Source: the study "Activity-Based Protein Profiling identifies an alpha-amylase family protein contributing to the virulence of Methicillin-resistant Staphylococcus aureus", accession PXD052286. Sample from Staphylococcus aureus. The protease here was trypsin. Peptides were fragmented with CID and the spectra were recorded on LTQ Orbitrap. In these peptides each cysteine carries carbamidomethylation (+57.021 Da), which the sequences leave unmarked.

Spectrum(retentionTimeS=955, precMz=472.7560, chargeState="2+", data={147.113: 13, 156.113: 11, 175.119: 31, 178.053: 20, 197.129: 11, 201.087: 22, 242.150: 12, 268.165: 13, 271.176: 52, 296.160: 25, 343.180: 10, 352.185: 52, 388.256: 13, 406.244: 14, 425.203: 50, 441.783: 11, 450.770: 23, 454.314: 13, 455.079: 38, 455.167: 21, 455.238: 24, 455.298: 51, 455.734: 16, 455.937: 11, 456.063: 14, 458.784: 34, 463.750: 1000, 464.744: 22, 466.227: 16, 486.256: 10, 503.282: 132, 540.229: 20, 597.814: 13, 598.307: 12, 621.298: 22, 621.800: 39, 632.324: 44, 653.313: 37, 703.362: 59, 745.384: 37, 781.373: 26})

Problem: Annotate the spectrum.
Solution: 147.11 y1, 201.09 AE internal, 242.15 b2, 296.16 b3-NH3, 343.18 y6-H2O 2+, 352.19 y6 2+, 388.26 y3, 425.20 b4-NH3, 463.75 precursor-H2O 2+, 486.26 y4-NH3, 503.28 y4, 540.23 b5-NH3, 632.32 y5, 653.31 b6-NH3, 703.36 y6, 781.37 b7-NH3

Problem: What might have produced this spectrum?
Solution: QLAEDLQK (0.99)

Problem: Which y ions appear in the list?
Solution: y1, y3, y4, y5 and y6.

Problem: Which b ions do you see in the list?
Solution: b2.

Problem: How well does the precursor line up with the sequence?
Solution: The calculated m/z comes out at 472.7560, for an error of 0.0 ppm.

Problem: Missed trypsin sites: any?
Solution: Zero missed sites.